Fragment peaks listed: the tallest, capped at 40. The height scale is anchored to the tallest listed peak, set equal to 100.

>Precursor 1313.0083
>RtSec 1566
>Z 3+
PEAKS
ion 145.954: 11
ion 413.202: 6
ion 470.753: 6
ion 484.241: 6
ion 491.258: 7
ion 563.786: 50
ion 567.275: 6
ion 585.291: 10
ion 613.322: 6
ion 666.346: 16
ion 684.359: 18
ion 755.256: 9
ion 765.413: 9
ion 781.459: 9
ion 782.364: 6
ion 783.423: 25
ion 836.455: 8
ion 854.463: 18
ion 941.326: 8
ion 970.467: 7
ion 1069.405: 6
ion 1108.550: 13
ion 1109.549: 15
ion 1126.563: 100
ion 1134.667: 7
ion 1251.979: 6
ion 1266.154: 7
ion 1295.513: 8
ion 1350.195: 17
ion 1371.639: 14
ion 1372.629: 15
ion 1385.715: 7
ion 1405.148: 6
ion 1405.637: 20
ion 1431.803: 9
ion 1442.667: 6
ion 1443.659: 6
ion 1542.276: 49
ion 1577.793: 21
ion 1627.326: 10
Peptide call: APVSETVVAPSEAPAPSAPVEKEMMPEAPQKPQAAAPVK
How sure: 90%
Mods: none
Calculated monoisotopic mass: 3936.0013 Da
Precursor error: +0.5 ppm
Matched intensity: 45%
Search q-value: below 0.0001
Protein match: Uncharacterized protein (Amuc_1129, B2UR70)
Organism: Akkermansia muciniphila
Peak labels: 1542.276 -> y30++ | 783.423 -> b8+ | 1577.793 -> y31++ | 854.463 -> b9+ | 684.359 -> b7+ | 1350.195 -> y26++ | 666.346 -> b7-H2O+ | 585.291 -> b6+ | 1627.326 -> b32++ | 765.413 -> b8-H2O+ | 781.459 -> y8+ | 1431.803 -> y14+ | 836.455 -> b9-H2O+ | 1385.715 -> y27++ | 1266.154 -> y24++ | 1134.667 -> y11+ | 567.275 -> b6-H2O+ | 484.241 -> b5+ | 413.202 -> PVSE internal | 613.322 -> PVSETV internal

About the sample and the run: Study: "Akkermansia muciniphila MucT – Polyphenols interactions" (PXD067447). Species of origin: Akkermansia muciniphila ATCC BAA-835. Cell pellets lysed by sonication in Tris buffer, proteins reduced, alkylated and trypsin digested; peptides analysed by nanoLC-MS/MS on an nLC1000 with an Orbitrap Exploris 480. Conditions of this sample: strain: MucT (ATCC BAA-835); material: cells; medium: basal medium; treatment: vehicle control; time: 12 h. Digest: trypsin. Measured on Orbitrap Exploris 480 (HCD).